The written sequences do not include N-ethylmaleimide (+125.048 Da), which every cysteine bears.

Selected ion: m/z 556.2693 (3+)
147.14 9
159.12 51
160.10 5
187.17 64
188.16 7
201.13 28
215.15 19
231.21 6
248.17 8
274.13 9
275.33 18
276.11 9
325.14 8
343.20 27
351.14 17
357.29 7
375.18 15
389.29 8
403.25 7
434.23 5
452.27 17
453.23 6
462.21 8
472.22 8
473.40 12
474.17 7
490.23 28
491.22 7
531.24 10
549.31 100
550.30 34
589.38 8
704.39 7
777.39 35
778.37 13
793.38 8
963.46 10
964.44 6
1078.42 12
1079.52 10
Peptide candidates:
- TIQFVDWCPTGFK 0.99
Modifications: only the fixed ones; Precursor mass error: -0.0 ppm; Intensity explained: 81%; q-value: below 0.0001; Observed mass: 1665.786 Da; Order not fixed by the main ion series: T1-I2, G11-F12
Peaks accounted for: {"147.14": "y1", "159.12": "Imm-W", "187.17": "a2", "215.15": "b2", "275.33": "y5 2+", "325.14": "b3-H2O", "343.20": "b3", "351.14": "y3", "389.29": "y6 2+", "434.23": "y4-H2O", "452.27": "y4", "453.23": "y4 M+1", "462.21": "a4", "472.22": "b4-H2O", "473.40": "y7-H2O 2+ or b4-NH3", "490.23": "b4", "491.22": "b4 M+1", "549.31": "y5", "550.30": "y5 M+1", "589.38": "b5 or y9 2+", "704.39": "b6", "777.39": "y6", "778.37": "y6 M+1", "963.46": "y7", "964.44": "y7 M+1", "1078.42": "y8", "1079.52": "y8 M+1"}

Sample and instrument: Species in the dataset: Homo sapiens and Mus musculus. Sample details: extract: in-gel tryptic digest. Digestion was done with trypsin. Mass spectrometer Orbitrap Fusion Lumos, fragmentation HCD. MS2 resolution: low (0.5 m/z tolerance).